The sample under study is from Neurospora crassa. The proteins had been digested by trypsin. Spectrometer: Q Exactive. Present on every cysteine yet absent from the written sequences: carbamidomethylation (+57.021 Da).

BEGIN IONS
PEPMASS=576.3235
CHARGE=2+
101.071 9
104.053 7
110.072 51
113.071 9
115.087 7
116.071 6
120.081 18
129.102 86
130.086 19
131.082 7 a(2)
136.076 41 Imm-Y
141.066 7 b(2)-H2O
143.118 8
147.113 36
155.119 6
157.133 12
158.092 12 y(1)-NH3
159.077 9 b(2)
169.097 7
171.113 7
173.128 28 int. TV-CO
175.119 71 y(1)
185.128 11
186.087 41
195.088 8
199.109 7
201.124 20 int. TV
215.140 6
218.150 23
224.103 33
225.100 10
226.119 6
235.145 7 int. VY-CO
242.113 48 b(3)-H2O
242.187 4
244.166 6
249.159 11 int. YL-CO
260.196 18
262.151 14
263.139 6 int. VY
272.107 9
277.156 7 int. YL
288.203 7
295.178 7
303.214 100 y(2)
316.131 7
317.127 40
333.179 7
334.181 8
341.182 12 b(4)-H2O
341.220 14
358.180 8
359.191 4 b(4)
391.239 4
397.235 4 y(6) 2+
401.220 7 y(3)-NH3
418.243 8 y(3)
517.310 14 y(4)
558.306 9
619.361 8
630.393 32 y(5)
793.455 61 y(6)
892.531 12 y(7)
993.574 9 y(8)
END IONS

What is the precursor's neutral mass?
1150.632 Da. Working: subtract the proton mass 1.00728 from the m/z, then multiply by 2.

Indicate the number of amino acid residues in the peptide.
Residues: 10.

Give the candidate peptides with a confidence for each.
GTTVYLVDKR [firm, 99%]